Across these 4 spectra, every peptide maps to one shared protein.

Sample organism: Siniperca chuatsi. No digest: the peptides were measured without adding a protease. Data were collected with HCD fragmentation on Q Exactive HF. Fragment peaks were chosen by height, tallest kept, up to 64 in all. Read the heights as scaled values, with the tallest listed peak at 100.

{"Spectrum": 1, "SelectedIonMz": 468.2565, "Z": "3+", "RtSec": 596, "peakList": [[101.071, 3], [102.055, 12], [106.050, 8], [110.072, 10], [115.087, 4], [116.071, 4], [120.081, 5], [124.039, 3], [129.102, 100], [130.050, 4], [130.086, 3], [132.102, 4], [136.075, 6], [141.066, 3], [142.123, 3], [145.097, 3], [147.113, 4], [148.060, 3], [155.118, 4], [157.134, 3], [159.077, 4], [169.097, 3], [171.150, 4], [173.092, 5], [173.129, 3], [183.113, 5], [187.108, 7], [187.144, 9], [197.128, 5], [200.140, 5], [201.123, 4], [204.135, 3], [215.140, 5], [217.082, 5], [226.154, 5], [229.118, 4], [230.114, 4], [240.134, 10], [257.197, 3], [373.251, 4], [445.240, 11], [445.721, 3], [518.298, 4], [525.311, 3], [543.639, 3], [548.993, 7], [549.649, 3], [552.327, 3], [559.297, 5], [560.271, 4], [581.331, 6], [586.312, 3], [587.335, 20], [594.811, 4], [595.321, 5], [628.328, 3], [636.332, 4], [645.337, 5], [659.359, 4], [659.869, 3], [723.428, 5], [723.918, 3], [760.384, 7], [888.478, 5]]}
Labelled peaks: {"101.07": "imm(Q)", "129.10": "y1-H2O", "130.09": "y1-NH3", "147.11": "y1", "187.11": "y2-NH3", "187.14": "a2", "197.13": "b2-H2O", "204.14": "y2", "215.14": "b2", "445.24": "y5", "559.30": "y11^2", "560.27": "y6", "594.81": "y12^2", "636.33": "y13-H2O^2", "645.34": "y13^2", "760.38": "y8", "888.48": "y9"}
Suggested sequence: ITATQKTVDGPSGK - near certain

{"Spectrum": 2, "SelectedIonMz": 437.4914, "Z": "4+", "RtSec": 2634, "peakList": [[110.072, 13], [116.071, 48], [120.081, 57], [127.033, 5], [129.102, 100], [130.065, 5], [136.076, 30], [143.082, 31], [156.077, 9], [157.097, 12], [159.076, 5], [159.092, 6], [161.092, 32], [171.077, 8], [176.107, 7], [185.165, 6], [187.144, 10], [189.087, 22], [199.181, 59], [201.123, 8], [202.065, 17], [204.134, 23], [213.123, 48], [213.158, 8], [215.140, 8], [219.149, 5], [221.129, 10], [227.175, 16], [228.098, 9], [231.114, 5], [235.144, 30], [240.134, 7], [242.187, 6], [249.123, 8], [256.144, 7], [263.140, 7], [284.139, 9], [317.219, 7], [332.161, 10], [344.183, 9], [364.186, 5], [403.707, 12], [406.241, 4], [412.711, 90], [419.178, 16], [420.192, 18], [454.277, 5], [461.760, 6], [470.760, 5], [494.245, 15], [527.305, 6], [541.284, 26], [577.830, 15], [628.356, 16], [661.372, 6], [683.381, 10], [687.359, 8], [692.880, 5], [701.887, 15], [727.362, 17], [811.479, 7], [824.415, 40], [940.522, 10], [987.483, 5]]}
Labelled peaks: {"110.07": "imm(H)", "120.08": "imm(F)", "161.09": "a2", "171.08": "b2-H2O", "189.09": "b2", "204.13": "y2", "228.10": "b3-H2O", "317.22": "y3", "344.18": "int TIE", "406.24": "y8^2", "454.28": "y4", "461.76": "y9-H2O^2", "470.76": "y9^2", "527.31": "y10^2", "577.83": "y11^2", "628.36": "y12^2", "683.38": "y7", "692.88": "y13-H2O^2", "701.89": "y13^2", "811.48": "y8", "940.52": "y9"}
Suggested sequence: STGVFTTIEKASAHLKG - near certain

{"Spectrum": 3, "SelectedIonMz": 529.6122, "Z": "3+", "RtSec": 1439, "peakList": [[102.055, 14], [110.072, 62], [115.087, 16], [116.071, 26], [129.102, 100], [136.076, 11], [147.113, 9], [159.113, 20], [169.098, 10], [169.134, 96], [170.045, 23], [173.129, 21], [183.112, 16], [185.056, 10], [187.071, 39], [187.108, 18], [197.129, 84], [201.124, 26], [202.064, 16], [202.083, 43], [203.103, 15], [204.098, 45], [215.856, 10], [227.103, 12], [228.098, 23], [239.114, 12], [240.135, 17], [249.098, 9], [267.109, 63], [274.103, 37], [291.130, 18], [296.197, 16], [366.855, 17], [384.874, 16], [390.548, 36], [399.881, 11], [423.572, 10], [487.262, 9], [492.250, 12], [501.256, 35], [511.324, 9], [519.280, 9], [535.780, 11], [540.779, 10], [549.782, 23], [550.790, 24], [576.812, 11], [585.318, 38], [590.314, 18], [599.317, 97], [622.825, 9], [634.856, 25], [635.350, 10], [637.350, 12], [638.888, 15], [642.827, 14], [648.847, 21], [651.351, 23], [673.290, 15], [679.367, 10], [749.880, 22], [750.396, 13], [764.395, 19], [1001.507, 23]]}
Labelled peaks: {"102.06": "imm(E)", "110.07": "imm(H)", "136.08": "imm(Y)", "187.07": "y2-NH3", "204.10": "y2", "239.11": "a2", "249.10": "b2-H2O", "267.11": "b2", "274.10": "y3-NH3", "291.13": "y3", "296.20": "int PVV", "492.25": "b8-H2O^2", "501.26": "b8^2", "540.78": "b9-H2O^2", "549.78": "b9^2", "590.31": "b10-H2O^2", "599.32": "b10^2", "648.85": "b11^2", "673.29": "b5", "1001.51": "b8"}
Suggested sequence: HEKYDKSLPVVSNA - near certain

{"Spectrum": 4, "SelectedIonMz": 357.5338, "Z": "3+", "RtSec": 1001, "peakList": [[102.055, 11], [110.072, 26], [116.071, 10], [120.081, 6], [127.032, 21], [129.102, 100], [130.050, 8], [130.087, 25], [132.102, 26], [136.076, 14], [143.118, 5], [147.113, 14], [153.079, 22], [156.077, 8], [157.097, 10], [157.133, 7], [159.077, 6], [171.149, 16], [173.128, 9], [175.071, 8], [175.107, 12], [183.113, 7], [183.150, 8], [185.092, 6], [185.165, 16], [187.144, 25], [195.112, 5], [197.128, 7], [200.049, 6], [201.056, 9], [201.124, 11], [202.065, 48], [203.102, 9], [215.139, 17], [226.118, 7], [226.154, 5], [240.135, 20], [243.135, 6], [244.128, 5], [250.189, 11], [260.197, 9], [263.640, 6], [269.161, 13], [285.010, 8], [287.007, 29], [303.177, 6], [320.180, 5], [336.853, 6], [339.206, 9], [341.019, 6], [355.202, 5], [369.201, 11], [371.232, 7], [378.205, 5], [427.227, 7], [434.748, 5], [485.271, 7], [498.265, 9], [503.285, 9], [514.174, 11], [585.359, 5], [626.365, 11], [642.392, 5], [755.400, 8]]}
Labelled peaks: {"102.06": "imm(E)", "110.07": "imm(H)", "132.10": "y1", "175.11": "a2", "185.09": "b2-H2O", "203.10": "b2", "269.16": "y2", "369.20": "y7-H2O^2", "378.21": "y7^2", "427.23": "y4", "434.75": "y8^2", "485.27": "y9^2", "498.27": "y5", "626.37": "y6", "755.40": "y7"}
Suggested sequence: TTIEKASAHL - near certain

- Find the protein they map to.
  Glyceraldehyde-3-phosphate dehydrogenase (D7RF66).

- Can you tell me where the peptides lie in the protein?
  STGVFTTIEKASAHLKG (96-112), TTIEKASAHL (101-110), HEKYDKSLPVVSNA (135-148), ITATQKTVDGPSGK (179-192).

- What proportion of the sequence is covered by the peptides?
  45 of the 333 residues, or 14%.